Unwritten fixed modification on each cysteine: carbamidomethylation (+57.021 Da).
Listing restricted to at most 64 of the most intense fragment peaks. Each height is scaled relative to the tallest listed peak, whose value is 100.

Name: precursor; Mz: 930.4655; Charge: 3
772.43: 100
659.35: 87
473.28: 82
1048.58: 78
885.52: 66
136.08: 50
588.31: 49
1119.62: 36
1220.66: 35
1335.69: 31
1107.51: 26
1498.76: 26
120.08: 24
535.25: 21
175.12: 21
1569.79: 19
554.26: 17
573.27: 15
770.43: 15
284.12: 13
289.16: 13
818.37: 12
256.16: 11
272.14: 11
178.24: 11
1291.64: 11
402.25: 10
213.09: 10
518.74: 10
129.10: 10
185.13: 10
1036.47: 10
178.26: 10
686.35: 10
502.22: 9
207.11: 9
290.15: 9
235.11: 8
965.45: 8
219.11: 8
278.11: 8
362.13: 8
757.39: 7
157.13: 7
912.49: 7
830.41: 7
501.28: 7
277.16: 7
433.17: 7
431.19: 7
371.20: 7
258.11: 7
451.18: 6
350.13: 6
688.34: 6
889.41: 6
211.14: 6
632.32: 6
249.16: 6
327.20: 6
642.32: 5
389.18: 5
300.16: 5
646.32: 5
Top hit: YNKEPDAFAALAYDTAYLLADAINR, probability 99%
Modified residues: none | Error: +1.4 ppm | Matched intensity: 88% | Cleavages seen: 19 of 24 | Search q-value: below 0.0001 | Measured neutral mass: 2788.375 Da | Order taken from the database: Y1-N2, K3-E4, P5-A7, F8-A9
Explained peaks:
y7 772.43
y6 659.35
y4 473.28
y9 1048.58
y8 885.52
imm. Y 136.08
y5 588.31
y10 1119.62
y11 1220.66
y12 1335.69
b10 1107.51
y13 1498.76
imm. F 120.08
b4 535.25
y1 175.12
y14 1569.79
b10(2+) 554.26
PDAFAA internal 573.27
PDA internal 284.12
y2 289.16
b7 818.37
AAL internal 256.16
y2-NH3 272.14
b12 1291.64
y3 402.25
PD internal 213.09
b9(2+) 518.74
AL internal 185.13
b9 1036.47
AY-CO internal 207.11
AFA internal 290.15
AY internal 235.11
AF internal 219.11
b2 278.11
AL-CO internal 157.13
YL internal 277.16
PDAF internal 431.19
LADA internal 371.20
ADA internal 258.11
AYDT internal 451.18
AYD internal 350.13
YL-CO internal 249.16
AALA internal 327.20
y6-NH3 642.32
b3-NH3 389.18
LAD internal 300.16
b12(2+) 646.32

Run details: Derived from Moorella thermoacetica ATCC 39073. Enzymatic digestion was performed using trypsin. The mass spectrometer used was Orbitrap Fusion Lumos, with HCD as the fragmentation method.